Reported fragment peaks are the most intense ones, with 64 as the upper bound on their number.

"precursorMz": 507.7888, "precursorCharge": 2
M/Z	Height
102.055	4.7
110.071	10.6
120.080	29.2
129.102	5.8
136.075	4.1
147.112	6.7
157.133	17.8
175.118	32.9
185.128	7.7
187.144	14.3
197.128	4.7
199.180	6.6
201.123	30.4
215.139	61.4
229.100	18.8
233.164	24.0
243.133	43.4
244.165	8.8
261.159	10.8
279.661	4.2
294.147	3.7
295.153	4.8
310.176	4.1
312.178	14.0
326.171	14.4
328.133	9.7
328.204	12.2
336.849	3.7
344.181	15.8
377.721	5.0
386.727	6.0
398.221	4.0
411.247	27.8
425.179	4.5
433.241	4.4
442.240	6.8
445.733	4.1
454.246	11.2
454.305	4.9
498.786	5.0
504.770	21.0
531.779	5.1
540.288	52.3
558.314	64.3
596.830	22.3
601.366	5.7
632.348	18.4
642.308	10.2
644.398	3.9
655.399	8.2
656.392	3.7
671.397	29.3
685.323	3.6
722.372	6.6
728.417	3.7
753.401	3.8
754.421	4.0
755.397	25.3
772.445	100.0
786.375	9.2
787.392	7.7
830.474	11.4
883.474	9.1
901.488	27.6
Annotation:
- y6, 772.445
- y4, 558.314
- a2, 215.139
- b2, 243.133
- y1, 175.118
- y5, 671.397
- imm F, 120.080
- y3, 411.247
- y7, 901.488
- LF-CO internal, 233.164
- b3, 344.181
- b3-H2O, 326.171
- y2, 312.178
- LF internal, 261.159
- imm H, 110.071
- y7-H2O, 883.474
- y7-H2O++, 442.240
- y6++, 386.727
- precursor-H2O++, 498.786
- y6-H2O++, 377.721
- y2-NH3, 295.153
- imm E, 102.055
- y4++, 279.661
Match: LETLFVHR, probability 99%
PTMs: none
Molecular formula: C47H75N13O12
Error: -2.7 ppm
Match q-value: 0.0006
Protein's organism: Homo sapiens
Observed mass: 1013.563 Da
Termini: one end was not made by the enzyme
Stretches of unproven order: none

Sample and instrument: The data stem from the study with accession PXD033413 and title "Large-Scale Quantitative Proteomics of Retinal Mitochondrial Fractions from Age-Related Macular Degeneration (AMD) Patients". Source organism: Homo sapiens. Sample conditions: material: retinal pigment epithelium, organelle-enriched fraction; clinical group: early AMD (Minnesota Grading System stage 2). The sample was digested using trypsin. Acquired on Orbitrap Fusion Lumos.